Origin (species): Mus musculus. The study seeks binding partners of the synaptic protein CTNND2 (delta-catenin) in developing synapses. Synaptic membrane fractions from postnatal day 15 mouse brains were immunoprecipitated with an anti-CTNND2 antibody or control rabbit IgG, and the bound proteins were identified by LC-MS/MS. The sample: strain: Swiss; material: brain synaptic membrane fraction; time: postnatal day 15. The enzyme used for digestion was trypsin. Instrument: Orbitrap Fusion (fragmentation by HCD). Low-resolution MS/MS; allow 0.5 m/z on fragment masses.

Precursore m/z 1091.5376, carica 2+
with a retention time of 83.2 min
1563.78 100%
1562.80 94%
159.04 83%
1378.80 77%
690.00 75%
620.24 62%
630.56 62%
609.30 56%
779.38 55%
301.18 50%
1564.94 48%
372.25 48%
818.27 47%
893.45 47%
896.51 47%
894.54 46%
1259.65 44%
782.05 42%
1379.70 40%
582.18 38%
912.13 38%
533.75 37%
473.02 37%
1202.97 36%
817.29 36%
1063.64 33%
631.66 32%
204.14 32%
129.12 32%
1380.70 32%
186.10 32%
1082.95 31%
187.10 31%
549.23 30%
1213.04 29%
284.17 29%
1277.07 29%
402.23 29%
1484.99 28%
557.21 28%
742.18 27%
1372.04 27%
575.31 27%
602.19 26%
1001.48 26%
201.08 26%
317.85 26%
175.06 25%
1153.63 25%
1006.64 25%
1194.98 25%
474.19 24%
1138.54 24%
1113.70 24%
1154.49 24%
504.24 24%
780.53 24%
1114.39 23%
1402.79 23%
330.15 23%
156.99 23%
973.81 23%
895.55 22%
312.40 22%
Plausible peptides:
1. FTWNAPSPQFINGINQGYK, probability 0.90
Modified residues: none | Chemical formula: C102H144N26O28 | Monoisotopic mass: 2181.0643 Da | Error: -1.7 ppm | Share of listed intensity explained: 41% | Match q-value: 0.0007 | Organism: Mus musculus | Precursor neutral mass: 2181.061 Da | Order not shown by the fragments: F1-N4, P6-S7, P8-Q9, G13-I14, N15-K19
Annotated peaks: 1563.78 [y14 iso1], 1562.80 [y14], 159.04 [Imm-W], 1378.80 [y12], 690.00 [y12^2], 620.24 [b5], 609.30 [y5], 779.38 [y7], 893.45 [y8], 782.05 [y14^2], 1379.70 [y12 iso1], 817.29 [y15^2], 129.12 [y1-H2O], 549.23 [b4], 602.19 [b5-H2O], 1001.48 [a9], 1153.63 [y10], 1006.64 [y9], 504.24 [y9^2], 780.53 [y7 iso1]